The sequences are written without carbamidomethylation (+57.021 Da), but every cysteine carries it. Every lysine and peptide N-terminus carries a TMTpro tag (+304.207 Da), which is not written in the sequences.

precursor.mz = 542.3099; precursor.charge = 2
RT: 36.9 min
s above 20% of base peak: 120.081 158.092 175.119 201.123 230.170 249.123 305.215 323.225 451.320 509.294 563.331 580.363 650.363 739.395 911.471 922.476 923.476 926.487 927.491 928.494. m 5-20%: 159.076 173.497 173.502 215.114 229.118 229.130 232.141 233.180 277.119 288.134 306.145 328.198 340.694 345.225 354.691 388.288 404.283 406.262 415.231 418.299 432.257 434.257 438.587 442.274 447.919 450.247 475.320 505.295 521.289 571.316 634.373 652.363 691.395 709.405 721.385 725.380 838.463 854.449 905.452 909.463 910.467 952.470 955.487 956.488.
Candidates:
- EAFSIGR - 0.99
Formula: C42[13C]7H79N11[15N]2O14
Theoretical neutral mass: 1082.6045 Da
Explained intensity: 29%
Bonds covered: 6 of 6
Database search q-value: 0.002
Observed mass: 1082.605 Da
Fragment ions: 175.119 y1; 232.141 y2; 345.225 y3; 432.257 y4; 650.363 y6; 434.257 b1; 505.295 b2; 652.363 b3; 739.395 b4; 158.092 y1-NH3; 215.114 y2-NH3; 328.198 y3-NH3; 415.231 y4-NH3; 721.385 b4-H2O; 406.262 a1; 288.134 int AFS-H2O; 306.145 int AFS; 120.081 F immonium; 305.215 intact tag

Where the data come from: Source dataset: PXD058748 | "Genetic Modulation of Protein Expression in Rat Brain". The sample under study is from Rattus norvegicus. Sample details: material: whole brain. For digestion, trypsin was used. Spectra from Orbitrap Fusion, fragmentation method HCD.